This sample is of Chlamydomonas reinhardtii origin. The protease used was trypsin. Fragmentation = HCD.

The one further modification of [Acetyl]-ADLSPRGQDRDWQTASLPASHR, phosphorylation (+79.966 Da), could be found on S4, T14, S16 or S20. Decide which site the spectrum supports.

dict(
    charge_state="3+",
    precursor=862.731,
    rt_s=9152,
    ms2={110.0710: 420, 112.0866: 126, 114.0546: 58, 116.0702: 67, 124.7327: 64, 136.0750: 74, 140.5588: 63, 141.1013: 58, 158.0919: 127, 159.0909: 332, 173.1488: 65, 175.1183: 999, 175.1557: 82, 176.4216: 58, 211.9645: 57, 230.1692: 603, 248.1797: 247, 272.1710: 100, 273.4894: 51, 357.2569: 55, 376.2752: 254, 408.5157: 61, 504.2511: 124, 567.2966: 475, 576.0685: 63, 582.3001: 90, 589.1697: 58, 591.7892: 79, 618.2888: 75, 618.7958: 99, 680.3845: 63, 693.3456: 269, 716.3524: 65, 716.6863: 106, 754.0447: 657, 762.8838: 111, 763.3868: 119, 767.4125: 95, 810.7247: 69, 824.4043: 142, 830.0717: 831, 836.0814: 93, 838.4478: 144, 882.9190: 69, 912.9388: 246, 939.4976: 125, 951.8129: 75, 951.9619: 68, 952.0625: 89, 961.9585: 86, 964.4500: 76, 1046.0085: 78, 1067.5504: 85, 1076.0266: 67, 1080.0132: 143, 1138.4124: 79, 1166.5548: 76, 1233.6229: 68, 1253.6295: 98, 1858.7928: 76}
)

Result: site S4, [Acetyl]-ADLS[Phospho]PRGQDRDWQTASLPASHR. The ion evidence from y13^2+ at 762.8838, y16^2+ at 912.9388 and y9 at 939.4976 matches a modified S4 and not a modification on T14. The signal assigned to y8 at 838.4478, y16^2+ at 912.9388 and y9 at 939.4976 is compatible with S4 and not with S16. The evidence from y5 at 567.2966, y8 at 838.4478 and y16^2+ at 912.9388 fits S4 and not S20.

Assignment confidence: 99%
Fragment matches: 175.1183 (y1 +R) | 567.2966 (y5) | 680.3845 (y6 +L) | 767.4125 (y7 +S) | 838.4478 (y8 +A) | 939.4976 (y9 +T) | 1067.5504 (y10 +Q) | 1253.6295 (y11 +W) | 762.8838 (y13^2+ +RD) | 912.9388 (y16^2+ +GQD) | 114.0546 (b1 +[Acetyl]-A) | 158.0919 (y1-NH3) | 964.4500 (b9-H3PO4) | 618.2888 (b11-H3PO4^2+) | 830.0717 (p-H3PO4^3+) | 110.0710 (Imm-H) | 112.0866 (Imm-R-NH3) | 159.0909 (Imm-W) | 618.7958 (b11-H3PO4^2+ isotope) | 763.3868 (y13^2+ isotope)